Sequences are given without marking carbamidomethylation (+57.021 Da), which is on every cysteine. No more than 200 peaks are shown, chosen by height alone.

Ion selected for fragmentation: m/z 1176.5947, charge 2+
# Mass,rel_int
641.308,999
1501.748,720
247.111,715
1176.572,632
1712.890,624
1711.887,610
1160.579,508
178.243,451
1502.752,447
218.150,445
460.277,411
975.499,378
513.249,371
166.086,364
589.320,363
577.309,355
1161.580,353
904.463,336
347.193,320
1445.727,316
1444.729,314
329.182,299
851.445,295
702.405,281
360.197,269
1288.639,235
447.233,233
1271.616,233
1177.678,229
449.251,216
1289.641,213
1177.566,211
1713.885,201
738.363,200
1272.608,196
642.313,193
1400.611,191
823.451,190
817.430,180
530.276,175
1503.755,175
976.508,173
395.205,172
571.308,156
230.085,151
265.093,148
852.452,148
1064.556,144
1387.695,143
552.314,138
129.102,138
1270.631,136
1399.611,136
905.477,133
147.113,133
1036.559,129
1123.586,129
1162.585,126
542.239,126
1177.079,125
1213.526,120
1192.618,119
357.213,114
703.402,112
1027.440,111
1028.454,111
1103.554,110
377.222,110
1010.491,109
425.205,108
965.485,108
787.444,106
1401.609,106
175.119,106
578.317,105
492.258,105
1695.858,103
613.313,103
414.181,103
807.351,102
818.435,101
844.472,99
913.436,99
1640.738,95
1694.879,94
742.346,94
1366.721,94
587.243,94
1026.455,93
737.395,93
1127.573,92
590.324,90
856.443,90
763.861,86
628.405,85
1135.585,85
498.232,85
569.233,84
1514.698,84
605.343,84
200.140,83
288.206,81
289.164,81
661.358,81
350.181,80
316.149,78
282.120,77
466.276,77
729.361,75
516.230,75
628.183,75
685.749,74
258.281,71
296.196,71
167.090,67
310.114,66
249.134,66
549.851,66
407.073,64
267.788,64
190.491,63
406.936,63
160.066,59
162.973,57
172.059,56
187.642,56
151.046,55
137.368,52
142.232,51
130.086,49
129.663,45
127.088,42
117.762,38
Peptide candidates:
* VM(ox)IH(ox)QPLGGVQGQASDIEIEAK, highly likely, 90%
Formula: C100H166N28O35S
Explained intensity: 66%
Protein match: ATP-dependent Clp protease proteolytic subunit (clpP, A0A2M8M9X5)
Precursor neutral mass: 2351.175 Da
Stretches of unproven order: V1-M2
Fragment assignments: 147.11 y1 +K; 218.15 y2 +A; 347.19 y3 +E; 460.28 y4 +I; 589.32 y5 +E; 702.41 y6 +I; 817.43 y7 +D; 904.46 y8 +S; 975.50 y9 +A; 1103.55 y10 +Q; 1160.58 y11 +G; 1288.64 y12 +Q; 1387.70 y13 +V; 1444.73 y14 +G; 1501.75 y15 +G; 1711.89 y17 +PL; 856.44 y17(2+); 247.11 b2 +VM(ox); 360.20 b3 +I; 513.25 b4 +H(ox); 641.31 b5 +Q; 738.36 b6 +P; 851.45 b7 +L; 965.49 b9 +GG; 1064.56 b10 +V; 1192.62 b11 +Q; 129.10 y1-H2O; 130.09 y1-NH3; 200.14 y2-H2O; 329.18 y3-H2O; 571.31 y5-H2O; 1270.63 y12-H2O; 1271.62 y12-NH3; 296.20 b3-CH4SO; 449.25 b4-CH4SO; 577.31 b5-CH4SO; 787.44 b7-CH4SO; 844.47 b8-CH4SO; 613.31 a5; 823.45 a7; 1036.56 a10; 282.12 int. H(ox)Q; 316.15 int. SDI; 395.21 int. IH(ox)Q; 414.18 int. M(ox)IH(ox); 492.26 int. IH(ox)QP; 542.24 int. M(ox)IH(ox)Q; 552.31 int. PLGGVQ; 578.32 b5-CH4SO iso1; 590.32 y5 iso1; 642.31 b5 iso1; 703.40 y6 iso1; 818.44 y7 iso1; 852.45 b7 iso1; 976.51 y9 iso1; 1161.58 y11 iso1; 1162.59 y11 iso2; 1289.64 y12 iso1; 1445.73 y14 iso1; 1502.75 y15 iso1; 1503.76 y15 iso2; 1712.89 y17 iso1; 1713.89 y17 iso2

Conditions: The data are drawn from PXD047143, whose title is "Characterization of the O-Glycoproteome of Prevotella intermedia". The origin of the sample is Prevotella intermedia ATCC 25611 = DSM 20706. Conditions of this sample: strain: ATCC 25611. Protease: trypsin. These are HCD spectra acquired on Orbitrap Fusion Lumos.